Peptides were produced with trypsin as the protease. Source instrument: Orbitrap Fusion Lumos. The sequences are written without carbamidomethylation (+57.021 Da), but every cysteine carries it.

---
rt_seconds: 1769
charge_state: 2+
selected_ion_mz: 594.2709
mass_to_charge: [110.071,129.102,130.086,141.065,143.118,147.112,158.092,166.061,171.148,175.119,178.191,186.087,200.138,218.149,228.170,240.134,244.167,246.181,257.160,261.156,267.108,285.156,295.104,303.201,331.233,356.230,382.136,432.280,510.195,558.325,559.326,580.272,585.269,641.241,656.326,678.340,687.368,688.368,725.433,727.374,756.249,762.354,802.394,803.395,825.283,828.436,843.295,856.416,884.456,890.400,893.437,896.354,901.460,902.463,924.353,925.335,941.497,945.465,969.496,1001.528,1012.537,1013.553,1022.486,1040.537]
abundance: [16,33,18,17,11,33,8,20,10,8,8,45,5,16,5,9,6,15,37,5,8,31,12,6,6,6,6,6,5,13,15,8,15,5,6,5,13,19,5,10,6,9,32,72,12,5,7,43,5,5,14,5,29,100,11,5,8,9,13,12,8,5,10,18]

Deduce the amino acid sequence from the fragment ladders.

The precursor has m/z 594.2709 and charge 2+, which gives a neutral mass of 1186.527 Da.

Here is the y series, read from the C-terminus and starting from water plus a proton (19.018):
y1 147.112: +128.094 = K
y2 246.181: +99.069 = V
y ion 432.280: +186.099 = a mass that would fit W, or S + V
y ion 678.340: +246.060 = a mass that would fit D + M
y ion 893.437: +215.097 = a mass that would fit N + T, or Q + S
y ion 1022.486: +129.049 = E
Last y ion to whole peptide (MH+): 165.05 = H with the terminal +27.99

b ladder from the N-terminus, baseline proton = 1.007:
b1 166.061: +165.054 = H with the terminal +27.99
b2 295.104: +129.043 = E
b3 382.136: +87.032 = S
b4 510.195: +128.059 = Q
b5 641.241: +131.046 = M
b6 756.249: +115.008 = D
b7 843.295: +87.046 = S
The last b ion falls 326.23 short of MH+ minus water, which corresponds to a gap, not read here

Joining the ladders at b 843.295 and y 246.181: 99.07 = V

Calculated mass 1186.529 Da; matched peptide [Formyl]-HESQMDSVVK.

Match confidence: 85%
Peak annotations: y1 +K = 147.112 | y2 +V = 246.181 | y4 +SV = 432.280 | y6 +MD = 678.340 | y8 +SQ = 893.437 | y9 +E = 1022.486 | b1 +[Formyl]-H = 166.061 | b2 +E = 295.104 | b3 +S = 382.136 | b4 +Q = 510.195 | b5 +M = 641.241 | b6 +D = 756.249 | b7 +S = 843.295 | y1-18 = 129.102 | y1-17 = 130.086 | y2-18 = 228.170 | b7-18 = 825.283 | b8-18 = 924.353 | b8-17 = 925.335 | a2 = 267.108 | precursor-18^2 = 585.269 | imm H = 110.071